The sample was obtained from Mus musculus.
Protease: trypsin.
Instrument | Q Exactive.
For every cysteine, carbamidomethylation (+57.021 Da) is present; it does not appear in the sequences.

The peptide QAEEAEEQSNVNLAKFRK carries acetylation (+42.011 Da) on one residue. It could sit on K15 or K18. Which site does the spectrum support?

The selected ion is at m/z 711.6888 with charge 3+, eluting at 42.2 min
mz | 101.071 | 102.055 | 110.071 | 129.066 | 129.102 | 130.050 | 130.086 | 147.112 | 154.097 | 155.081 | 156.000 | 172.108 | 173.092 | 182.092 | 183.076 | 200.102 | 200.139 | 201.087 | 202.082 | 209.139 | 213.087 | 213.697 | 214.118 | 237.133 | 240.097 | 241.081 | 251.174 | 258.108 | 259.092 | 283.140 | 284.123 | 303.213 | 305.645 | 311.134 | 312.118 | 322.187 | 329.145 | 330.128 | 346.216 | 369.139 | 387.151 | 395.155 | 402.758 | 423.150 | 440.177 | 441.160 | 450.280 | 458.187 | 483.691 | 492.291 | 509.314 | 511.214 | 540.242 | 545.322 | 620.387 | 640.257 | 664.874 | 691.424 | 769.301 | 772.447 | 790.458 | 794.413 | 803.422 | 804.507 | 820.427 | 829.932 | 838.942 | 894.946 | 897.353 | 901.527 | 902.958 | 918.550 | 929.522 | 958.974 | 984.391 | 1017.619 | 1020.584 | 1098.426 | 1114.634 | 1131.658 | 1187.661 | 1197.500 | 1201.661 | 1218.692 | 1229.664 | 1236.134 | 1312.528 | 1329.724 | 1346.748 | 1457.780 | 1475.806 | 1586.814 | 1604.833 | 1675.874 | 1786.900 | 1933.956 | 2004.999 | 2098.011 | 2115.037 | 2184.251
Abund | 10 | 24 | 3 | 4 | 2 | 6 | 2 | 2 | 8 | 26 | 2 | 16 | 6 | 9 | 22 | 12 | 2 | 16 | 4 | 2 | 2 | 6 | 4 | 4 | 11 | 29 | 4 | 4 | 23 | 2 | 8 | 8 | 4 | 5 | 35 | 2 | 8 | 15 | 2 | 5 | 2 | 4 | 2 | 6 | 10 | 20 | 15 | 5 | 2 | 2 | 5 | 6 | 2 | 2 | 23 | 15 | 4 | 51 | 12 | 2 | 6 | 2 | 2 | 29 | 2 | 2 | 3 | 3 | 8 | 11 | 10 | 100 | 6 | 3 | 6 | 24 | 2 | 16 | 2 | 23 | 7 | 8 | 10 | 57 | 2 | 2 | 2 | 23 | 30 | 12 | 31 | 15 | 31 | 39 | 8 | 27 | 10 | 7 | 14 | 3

The modification is located at K15, i.e. QAEEAEEQSNVNLAK(ac)FRK. For y1 at 147.112, y2 at 303.213 and y3 at 450.280, K15 gives a match and placement on K18 gives none.

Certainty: near certain
Assignments: y1 +K at 147.11, y2 +R at 303.21, y3 +F at 450.28, y4 +K(ac) at 620.39, y5 +A at 691.42, y5++ at 346.22, y6 +L at 804.51, y6++ at 402.76, y7 +N at 918.55, y8 +V at 1017.62, y8++ at 509.31, y9 +N at 1131.66, y10 +S at 1218.69, y11 +Q at 1346.75, y12 +E at 1475.81, y13 +E at 1604.83, y14 +A at 1675.87, y15++ +E at 902.96, y16 +E at 1933.96, y17 +A at 2005.00, b2 +QA at 200.10, b3 +E at 329.15, b4 +E at 458.19, y1-H2O at 129.10, y1-NH3 at 130.09, y7-NH3 at 901.53, y9-NH3 at 1114.63, y10-NH3 at 1201.66, y11-NH3 at 1329.72, y11-H2O++ at 664.87, y12-H2O at 1457.78, y13-H2O at 1586.81, y13-NH3++ at 794.41, y14-NH3++ at 829.93, y15-H2O at 1786.90, y16-NH3++ at 958.97, b2-H2O at 182.09, b2-NH3 at 183.08, b3-H2O at 311.13, b3-NH3 at 312.12, b4-H2O at 440.18, b4-NH3 at 441.16, b5-H2O at 511.21, b6-H2O at 640.26, b7-H2O at 769.30, b8-H2O at 897.35, b9-H2O at 984.39, b10-H2O at 1098.43, b11-H2O at 1197.50, b12-NH3 at 1312.53, a1 at 101.07, a2 at 172.11, int AE-CO at 173.09, int AE at 201.09, int SN at 202.08, int NV at 214.12, int EQ-H2O at 240.10, int EE-H2O at 241.08, int EQ at 258.11, int EE at 259.09, int AEE at 330.13, int EEQ-H2O at 369.14, int EEQ at 387.15, int AK(ac)FR at 545.32, imm(E) at 102.06